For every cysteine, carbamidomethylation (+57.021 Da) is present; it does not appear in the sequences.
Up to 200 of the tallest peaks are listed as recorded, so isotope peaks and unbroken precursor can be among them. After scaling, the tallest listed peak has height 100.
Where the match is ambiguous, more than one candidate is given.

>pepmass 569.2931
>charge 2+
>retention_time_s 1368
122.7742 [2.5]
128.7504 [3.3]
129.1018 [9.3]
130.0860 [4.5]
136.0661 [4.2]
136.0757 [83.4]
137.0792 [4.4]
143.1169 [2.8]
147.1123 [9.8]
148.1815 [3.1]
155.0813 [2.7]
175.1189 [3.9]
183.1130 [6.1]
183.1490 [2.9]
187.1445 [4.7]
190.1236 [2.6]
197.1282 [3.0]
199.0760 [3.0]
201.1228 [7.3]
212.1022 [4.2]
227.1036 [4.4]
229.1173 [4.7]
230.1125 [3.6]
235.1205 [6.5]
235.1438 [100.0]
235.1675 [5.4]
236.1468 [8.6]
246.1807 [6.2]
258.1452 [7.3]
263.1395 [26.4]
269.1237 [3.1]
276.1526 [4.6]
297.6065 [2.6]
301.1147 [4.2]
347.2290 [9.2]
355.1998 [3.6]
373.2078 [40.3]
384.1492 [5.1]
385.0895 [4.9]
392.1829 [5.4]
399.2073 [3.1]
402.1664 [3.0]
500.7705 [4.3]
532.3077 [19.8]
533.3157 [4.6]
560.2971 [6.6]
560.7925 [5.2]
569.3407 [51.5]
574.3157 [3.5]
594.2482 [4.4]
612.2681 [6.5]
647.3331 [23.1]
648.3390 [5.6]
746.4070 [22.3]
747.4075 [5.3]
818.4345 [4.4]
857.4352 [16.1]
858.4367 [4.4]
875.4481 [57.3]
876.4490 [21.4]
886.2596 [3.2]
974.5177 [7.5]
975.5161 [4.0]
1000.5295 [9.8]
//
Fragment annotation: y1+ = 147.1123, y2+ = 246.1807, y3+ = 347.2290, y5+ = 532.3077, y6+ = 647.3331, y7+ = 746.4070, y8+ = 875.4481, y9+ = 974.5177, b2+ = 263.1395, b3+ = 392.1829, y1-H2O+ = 129.1018, y1-NH3+ = 130.0860, y5-NH3++ = 258.1452, y8-H2O+ = 857.4352, a2+ = 235.1438, precursor-H2O++ = 560.2971, int(TV-H2O) = 183.1130, int(TV) = 201.1228, int(QT-H2O) = 212.1022, int(VE) = 229.1173, int(QT) = 230.1125, int(DGQ) = 301.1147, immonium Y = 136.0757, immonium Y iso1 = 137.0792, a2+ iso1 = 236.1468, y5+ iso1 = 533.3157, y6+ iso1 = 648.3390, y7+ iso1 = 747.4075, y8-H2O+ iso1 = 858.4367, y8+ iso1 = 876.4490, y9+ iso1 = 975.5161
Sequences that fit:
1. YVEVDGQTVK [firm]
Mods: none
Monoisotopic mass: 1136.5714 Da
Precursor error: +0.3 ppm
Backbone bonds with an ion: 8 of 9
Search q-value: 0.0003

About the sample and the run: Digested with trypsin. Which instrument and fragmentation? Q Exactive HF and HCD.